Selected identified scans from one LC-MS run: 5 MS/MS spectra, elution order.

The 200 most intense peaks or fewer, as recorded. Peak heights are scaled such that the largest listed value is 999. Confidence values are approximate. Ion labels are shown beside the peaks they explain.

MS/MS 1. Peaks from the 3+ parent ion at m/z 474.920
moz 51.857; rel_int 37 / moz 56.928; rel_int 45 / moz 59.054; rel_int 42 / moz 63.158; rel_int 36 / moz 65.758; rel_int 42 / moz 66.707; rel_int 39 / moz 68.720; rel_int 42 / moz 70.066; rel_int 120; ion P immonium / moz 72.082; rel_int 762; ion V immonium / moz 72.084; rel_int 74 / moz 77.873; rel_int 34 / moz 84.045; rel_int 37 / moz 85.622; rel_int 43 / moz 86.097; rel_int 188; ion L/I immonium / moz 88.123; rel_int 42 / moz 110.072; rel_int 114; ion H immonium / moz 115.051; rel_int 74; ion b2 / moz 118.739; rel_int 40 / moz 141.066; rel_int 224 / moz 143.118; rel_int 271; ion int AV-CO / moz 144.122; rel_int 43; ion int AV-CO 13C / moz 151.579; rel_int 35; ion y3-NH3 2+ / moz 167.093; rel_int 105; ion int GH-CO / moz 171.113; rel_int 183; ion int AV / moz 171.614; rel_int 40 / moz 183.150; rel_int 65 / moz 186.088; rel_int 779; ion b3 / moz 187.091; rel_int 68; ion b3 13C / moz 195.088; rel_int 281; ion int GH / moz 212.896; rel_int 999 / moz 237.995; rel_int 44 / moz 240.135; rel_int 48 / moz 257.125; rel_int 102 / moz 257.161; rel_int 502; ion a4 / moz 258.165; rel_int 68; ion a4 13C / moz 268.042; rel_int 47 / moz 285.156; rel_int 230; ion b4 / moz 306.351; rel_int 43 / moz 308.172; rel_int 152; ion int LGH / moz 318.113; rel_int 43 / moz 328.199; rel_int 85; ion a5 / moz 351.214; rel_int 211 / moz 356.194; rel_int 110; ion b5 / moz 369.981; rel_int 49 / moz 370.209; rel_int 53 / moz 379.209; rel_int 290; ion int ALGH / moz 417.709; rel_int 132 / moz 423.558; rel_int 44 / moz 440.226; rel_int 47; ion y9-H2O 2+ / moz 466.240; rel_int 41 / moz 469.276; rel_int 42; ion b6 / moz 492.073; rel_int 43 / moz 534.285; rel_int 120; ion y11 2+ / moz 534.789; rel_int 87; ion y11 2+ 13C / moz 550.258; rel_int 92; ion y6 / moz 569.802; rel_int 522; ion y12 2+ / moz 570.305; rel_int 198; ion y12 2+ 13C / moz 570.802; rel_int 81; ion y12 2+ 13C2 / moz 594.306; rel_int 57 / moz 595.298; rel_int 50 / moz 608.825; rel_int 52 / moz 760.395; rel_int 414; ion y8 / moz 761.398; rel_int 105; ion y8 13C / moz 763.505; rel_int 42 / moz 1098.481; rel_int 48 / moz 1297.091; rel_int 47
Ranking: {"GGAVALGHPIGSSGSR": 0.90}

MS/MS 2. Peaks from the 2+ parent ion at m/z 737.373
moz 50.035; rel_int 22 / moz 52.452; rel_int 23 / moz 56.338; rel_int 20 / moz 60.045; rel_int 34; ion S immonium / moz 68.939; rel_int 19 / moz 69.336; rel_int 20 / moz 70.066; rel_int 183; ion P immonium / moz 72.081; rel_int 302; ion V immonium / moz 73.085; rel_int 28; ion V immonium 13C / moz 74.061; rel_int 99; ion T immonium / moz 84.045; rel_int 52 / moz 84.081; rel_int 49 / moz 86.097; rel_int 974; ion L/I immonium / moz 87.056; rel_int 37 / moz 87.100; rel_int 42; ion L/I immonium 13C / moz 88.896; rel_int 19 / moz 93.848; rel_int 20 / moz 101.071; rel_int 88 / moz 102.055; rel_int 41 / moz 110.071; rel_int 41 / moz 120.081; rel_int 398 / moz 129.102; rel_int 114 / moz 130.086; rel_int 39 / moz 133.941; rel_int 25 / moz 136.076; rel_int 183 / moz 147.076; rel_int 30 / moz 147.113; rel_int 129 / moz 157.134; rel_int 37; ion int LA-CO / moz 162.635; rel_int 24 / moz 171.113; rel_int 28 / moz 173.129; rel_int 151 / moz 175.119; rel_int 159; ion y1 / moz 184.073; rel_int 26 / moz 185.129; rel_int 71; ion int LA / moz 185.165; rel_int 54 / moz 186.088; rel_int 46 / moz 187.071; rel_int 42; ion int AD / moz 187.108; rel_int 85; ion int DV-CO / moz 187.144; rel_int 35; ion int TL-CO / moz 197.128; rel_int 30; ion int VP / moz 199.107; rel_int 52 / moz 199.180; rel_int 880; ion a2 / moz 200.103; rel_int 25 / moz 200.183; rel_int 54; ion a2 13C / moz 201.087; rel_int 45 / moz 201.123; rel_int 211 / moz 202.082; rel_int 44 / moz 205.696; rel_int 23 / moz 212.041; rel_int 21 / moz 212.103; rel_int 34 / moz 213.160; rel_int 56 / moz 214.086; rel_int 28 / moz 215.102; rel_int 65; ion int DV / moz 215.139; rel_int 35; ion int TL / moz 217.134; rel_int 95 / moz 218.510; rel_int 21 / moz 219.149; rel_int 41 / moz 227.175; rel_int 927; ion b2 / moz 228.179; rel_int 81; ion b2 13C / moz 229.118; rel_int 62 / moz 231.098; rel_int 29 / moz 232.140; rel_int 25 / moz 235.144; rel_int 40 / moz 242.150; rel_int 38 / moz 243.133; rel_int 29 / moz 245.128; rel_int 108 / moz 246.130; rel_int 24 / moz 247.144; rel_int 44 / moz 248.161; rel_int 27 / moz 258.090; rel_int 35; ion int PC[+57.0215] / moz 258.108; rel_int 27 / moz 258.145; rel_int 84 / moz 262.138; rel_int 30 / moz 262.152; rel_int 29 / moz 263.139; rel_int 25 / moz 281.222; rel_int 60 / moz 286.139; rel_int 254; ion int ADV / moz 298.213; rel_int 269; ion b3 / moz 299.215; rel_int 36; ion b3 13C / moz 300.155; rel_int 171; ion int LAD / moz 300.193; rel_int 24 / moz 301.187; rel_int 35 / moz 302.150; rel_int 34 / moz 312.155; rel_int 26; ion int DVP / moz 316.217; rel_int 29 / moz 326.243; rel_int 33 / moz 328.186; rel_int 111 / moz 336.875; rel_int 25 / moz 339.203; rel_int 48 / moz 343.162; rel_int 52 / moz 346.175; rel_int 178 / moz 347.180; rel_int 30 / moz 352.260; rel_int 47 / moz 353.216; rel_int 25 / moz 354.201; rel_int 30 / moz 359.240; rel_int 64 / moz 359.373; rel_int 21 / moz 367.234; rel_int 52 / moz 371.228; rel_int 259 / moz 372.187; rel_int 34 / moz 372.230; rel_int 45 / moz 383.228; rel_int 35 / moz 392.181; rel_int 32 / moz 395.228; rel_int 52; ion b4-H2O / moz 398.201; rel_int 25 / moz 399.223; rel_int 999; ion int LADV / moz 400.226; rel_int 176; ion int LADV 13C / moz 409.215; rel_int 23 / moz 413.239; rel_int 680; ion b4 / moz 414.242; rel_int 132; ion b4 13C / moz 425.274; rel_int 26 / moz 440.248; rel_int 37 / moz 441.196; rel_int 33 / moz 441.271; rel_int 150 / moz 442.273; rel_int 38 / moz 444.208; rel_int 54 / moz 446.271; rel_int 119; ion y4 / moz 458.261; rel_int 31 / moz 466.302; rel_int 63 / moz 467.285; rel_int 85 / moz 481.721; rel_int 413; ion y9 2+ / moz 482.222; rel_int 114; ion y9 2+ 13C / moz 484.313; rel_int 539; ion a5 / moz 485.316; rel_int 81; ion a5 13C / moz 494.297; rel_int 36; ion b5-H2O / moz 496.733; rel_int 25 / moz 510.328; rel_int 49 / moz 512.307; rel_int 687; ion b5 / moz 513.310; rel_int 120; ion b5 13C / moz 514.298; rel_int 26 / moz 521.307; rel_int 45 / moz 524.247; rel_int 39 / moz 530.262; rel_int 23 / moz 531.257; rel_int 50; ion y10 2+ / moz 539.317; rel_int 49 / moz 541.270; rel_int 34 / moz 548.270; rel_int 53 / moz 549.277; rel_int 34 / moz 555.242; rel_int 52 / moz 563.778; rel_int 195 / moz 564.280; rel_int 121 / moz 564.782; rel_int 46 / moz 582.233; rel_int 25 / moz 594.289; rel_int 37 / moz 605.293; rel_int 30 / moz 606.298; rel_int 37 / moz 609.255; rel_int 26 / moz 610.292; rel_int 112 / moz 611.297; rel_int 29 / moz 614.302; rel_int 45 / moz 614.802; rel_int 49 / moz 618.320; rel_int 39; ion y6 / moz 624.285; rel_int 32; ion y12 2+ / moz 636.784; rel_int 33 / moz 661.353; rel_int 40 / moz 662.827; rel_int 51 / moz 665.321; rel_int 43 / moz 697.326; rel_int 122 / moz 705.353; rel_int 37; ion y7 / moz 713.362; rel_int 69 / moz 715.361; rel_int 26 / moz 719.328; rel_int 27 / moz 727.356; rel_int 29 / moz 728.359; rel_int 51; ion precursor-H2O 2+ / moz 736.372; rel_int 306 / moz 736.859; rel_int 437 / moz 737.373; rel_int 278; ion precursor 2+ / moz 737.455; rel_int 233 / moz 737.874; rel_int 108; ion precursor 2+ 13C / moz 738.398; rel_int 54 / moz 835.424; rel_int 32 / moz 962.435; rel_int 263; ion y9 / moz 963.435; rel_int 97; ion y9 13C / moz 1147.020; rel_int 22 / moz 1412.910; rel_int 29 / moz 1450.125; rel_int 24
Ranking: {"ILADVPC[+57.0215]SGDGTLR": 0.99}

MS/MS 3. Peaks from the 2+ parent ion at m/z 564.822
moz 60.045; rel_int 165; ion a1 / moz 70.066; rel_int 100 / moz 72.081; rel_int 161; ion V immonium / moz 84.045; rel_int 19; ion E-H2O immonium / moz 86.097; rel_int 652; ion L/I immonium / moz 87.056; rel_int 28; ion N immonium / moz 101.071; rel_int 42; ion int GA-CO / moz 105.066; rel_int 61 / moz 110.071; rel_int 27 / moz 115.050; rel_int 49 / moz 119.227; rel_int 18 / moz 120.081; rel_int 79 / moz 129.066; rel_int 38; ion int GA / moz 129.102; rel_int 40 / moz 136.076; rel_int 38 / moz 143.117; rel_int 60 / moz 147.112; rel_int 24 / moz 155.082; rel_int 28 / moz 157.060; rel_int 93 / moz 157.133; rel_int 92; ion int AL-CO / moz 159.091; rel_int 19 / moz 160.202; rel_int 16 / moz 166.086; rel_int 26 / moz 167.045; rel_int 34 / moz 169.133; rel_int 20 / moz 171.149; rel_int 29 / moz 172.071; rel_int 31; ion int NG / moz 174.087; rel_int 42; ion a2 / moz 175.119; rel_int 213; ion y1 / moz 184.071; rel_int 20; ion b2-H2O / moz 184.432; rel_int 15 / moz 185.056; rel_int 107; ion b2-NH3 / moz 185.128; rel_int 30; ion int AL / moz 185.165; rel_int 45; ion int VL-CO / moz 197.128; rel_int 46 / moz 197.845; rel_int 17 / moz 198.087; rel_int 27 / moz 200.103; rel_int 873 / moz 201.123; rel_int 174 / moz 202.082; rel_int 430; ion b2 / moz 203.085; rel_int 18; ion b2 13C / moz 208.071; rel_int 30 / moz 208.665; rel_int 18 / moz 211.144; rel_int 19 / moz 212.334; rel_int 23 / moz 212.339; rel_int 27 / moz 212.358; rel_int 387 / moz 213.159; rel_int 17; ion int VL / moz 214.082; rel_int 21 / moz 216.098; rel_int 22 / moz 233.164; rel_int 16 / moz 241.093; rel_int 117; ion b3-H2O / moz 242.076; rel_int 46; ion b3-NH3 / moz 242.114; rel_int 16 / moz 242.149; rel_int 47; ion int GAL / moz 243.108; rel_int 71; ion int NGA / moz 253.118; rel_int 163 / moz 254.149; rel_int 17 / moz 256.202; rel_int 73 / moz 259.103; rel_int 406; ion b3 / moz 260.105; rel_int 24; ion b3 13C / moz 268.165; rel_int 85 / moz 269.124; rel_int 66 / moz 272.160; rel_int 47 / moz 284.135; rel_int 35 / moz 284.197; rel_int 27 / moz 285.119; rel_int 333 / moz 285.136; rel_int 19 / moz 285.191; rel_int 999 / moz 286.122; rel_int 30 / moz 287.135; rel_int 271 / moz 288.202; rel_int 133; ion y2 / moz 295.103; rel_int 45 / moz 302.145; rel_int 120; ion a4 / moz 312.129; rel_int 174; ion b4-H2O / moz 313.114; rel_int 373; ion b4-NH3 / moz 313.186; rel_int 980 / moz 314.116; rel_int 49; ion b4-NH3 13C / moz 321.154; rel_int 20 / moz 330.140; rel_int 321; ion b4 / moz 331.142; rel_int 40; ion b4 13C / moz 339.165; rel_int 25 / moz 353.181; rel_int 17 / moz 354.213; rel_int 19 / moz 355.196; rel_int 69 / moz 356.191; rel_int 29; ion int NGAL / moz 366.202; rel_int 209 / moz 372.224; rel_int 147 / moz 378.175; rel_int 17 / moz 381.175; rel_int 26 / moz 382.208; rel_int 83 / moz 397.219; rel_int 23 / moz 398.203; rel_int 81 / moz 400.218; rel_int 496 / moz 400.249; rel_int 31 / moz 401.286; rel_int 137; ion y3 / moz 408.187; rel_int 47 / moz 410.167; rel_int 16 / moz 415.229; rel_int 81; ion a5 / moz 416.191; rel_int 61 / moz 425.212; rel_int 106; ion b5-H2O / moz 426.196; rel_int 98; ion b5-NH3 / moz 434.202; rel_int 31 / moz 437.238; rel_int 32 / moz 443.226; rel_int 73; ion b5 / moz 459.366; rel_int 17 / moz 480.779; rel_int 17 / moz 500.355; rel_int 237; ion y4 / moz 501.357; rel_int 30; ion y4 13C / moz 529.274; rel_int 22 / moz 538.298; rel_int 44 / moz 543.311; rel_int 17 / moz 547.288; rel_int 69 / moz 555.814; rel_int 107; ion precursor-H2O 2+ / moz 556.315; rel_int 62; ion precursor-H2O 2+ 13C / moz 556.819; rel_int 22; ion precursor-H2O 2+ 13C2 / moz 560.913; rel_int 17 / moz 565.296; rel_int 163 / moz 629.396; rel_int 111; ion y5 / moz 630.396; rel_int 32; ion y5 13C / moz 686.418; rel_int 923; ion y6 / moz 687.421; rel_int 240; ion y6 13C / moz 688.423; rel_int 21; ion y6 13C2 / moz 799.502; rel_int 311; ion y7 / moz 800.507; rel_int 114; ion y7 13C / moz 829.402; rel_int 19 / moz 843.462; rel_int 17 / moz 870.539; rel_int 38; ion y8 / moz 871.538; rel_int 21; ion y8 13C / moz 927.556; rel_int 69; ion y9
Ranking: {"SNGALGEVLIR": 0.99}

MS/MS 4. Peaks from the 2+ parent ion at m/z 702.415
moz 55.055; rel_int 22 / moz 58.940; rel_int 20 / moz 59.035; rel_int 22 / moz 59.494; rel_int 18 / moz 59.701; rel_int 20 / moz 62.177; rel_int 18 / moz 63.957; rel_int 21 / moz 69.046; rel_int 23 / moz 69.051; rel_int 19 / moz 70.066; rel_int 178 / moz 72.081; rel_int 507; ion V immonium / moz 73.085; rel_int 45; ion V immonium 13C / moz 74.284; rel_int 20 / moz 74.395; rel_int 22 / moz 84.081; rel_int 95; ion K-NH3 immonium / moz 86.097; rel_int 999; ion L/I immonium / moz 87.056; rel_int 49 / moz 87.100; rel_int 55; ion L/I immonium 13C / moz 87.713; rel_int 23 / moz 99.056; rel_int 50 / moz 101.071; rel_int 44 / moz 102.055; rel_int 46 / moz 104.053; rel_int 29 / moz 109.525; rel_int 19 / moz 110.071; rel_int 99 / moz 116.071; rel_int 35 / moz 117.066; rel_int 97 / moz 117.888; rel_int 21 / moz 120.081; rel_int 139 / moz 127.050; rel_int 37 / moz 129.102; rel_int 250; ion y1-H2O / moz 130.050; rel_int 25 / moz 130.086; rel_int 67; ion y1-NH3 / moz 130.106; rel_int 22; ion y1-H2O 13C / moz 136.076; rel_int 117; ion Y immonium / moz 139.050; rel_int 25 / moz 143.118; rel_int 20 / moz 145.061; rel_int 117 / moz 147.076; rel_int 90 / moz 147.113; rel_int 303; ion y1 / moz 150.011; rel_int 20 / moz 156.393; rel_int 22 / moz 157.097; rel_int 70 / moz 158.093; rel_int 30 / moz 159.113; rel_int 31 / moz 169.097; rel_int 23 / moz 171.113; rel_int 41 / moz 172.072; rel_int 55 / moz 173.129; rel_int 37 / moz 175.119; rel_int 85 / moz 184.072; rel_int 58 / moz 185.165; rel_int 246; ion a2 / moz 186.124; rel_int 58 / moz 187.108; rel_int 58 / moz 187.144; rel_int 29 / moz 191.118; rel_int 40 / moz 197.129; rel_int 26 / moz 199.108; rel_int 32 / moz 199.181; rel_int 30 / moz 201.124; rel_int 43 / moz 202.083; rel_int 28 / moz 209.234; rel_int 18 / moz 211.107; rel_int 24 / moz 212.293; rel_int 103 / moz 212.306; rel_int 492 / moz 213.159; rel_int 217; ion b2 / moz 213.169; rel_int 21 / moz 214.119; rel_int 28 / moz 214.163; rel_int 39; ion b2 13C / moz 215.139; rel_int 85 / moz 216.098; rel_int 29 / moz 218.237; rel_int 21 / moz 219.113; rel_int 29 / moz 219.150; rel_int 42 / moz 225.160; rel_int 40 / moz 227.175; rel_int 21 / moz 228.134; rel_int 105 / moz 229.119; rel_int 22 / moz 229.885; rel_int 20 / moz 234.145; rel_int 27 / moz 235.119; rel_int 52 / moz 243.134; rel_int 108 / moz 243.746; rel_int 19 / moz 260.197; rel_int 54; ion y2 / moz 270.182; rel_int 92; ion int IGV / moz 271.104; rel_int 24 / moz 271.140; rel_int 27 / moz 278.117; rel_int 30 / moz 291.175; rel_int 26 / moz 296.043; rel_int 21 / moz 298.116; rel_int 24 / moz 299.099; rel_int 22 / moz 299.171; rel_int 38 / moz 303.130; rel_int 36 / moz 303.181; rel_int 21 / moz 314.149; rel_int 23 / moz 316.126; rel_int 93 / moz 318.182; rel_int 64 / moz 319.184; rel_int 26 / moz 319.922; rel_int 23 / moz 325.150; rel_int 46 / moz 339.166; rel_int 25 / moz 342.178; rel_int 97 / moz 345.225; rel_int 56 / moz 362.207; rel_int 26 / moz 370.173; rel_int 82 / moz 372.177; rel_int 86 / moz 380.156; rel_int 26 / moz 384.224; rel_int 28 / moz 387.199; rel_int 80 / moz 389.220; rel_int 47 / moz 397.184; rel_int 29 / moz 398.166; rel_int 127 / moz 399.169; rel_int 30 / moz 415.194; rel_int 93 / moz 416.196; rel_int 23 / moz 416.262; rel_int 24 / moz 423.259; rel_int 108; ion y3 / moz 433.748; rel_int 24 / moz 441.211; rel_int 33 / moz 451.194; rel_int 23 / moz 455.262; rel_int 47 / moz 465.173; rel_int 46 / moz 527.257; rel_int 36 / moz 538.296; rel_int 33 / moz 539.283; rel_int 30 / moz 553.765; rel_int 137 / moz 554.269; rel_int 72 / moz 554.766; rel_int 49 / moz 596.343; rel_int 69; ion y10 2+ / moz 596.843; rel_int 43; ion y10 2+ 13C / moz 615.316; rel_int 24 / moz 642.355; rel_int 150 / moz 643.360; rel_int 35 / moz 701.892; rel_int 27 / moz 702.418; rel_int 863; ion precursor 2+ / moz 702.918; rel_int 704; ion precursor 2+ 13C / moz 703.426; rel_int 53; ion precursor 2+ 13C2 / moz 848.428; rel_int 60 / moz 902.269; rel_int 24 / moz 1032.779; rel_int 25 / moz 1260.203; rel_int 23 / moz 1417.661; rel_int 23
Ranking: {"VIIGVDRLDYIK": 0.90}
Probable co-eluting peptide: GSGNVAFVAFHNAGHMVPHDDPEGALR, 4+, precursor 701.33. Ions: 145.061 (b2); 175.119 (y1); 202.083 (b3); 316.126 (b4); 415.194 (b5); 416.262 (y4); 642.355 (y6)

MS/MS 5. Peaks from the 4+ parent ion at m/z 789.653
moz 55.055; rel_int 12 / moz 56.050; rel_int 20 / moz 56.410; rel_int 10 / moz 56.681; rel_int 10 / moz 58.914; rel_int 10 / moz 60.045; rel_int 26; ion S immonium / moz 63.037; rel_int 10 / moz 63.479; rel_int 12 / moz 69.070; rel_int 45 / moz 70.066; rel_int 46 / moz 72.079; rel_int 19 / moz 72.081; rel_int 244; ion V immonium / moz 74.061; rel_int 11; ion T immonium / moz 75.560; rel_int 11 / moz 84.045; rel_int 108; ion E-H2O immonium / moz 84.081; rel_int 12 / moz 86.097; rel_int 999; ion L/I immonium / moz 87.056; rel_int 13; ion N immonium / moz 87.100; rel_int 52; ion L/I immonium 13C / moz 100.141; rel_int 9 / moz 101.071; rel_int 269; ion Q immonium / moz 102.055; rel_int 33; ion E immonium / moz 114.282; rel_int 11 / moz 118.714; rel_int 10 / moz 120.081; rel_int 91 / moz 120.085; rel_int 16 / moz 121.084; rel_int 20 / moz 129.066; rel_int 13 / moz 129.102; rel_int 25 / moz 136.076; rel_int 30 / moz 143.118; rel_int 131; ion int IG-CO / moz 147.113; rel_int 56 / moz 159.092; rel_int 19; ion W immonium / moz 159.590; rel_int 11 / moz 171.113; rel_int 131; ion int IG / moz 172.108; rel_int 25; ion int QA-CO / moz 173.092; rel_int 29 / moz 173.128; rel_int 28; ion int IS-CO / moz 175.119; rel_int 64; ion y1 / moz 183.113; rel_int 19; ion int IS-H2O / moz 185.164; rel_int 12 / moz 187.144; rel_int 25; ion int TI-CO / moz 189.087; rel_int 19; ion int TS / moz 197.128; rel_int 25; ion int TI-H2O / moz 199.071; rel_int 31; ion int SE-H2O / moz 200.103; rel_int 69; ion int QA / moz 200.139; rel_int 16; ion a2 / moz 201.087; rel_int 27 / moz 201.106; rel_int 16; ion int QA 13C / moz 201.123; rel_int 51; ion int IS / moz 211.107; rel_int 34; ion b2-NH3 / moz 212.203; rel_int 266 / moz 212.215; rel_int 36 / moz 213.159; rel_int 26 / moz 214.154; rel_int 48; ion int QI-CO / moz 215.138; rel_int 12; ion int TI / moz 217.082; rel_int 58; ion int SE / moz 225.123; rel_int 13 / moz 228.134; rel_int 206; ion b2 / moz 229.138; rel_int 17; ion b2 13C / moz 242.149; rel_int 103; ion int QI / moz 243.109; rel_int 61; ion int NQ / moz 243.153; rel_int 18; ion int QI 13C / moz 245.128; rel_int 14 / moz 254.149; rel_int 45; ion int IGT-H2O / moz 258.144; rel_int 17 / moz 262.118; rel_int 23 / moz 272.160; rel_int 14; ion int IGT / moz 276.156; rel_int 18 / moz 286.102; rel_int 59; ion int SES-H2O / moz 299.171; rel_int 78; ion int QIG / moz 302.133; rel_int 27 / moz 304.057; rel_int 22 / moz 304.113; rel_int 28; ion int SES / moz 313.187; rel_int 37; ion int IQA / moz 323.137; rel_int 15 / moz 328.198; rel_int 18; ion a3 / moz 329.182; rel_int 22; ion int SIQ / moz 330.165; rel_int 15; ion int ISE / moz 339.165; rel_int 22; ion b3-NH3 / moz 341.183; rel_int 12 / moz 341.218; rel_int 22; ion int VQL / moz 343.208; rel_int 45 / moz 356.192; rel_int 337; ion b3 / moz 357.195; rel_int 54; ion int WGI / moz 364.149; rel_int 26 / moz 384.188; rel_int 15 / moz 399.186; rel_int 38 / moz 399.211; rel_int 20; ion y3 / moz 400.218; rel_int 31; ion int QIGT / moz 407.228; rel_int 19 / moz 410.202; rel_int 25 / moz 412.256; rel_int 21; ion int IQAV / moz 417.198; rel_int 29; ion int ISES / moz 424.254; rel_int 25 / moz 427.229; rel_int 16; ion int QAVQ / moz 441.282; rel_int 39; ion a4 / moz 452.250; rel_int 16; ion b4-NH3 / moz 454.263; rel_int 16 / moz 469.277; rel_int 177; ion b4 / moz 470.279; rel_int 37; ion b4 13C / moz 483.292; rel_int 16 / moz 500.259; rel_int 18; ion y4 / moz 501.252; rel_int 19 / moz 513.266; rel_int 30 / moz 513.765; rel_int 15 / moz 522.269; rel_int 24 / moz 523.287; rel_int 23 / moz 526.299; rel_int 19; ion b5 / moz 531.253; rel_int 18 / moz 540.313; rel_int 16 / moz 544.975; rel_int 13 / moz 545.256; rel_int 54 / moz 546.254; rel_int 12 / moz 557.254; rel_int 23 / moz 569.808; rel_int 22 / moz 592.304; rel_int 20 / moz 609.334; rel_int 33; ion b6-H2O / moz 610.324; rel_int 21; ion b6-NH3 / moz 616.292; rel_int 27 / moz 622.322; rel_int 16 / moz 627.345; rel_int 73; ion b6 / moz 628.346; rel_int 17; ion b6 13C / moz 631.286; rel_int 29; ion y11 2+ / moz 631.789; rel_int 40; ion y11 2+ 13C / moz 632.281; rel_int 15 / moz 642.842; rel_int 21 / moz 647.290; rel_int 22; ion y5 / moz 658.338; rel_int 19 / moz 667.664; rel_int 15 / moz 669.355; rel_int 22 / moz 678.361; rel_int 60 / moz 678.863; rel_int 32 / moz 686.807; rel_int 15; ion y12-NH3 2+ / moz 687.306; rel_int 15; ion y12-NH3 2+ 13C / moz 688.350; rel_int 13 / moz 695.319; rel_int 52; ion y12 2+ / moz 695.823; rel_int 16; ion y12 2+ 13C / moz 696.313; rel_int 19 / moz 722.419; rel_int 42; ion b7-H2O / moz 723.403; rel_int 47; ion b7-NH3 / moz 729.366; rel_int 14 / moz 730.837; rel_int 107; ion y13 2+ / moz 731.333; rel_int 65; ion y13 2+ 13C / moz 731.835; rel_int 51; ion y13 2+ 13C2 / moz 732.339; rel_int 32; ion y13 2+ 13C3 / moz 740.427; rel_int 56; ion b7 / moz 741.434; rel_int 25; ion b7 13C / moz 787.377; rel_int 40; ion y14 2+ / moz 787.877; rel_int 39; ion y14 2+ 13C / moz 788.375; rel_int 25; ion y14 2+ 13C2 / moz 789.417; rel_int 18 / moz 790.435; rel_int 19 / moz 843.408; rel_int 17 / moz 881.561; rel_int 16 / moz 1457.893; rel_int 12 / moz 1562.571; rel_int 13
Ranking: {"INQIGTISESIQAVQLAQSNGWGIM[+15.9949]TSHR": 0.99}

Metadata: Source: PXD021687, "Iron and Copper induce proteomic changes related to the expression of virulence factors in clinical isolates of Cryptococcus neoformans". The sample originates from Cryptococcus neoformans VNI. Cells were broken by bead beating in lysis buffer and the cytoplasmic extract was cleaned on a concentrator gel. Proteins were reduced, alkylated and digested in-gel with trypsin. Label-free nanoLC-MS/MS was run on an EASY-nLC1000 with a Q Exactive HF. The sample: strain: clinical isolate 2807 (VNI); material: cytoplasmic protein extract of yeast cells; medium: minimal medium. Protease: trypsin. What were the spectra measured on? Q Exactive HF.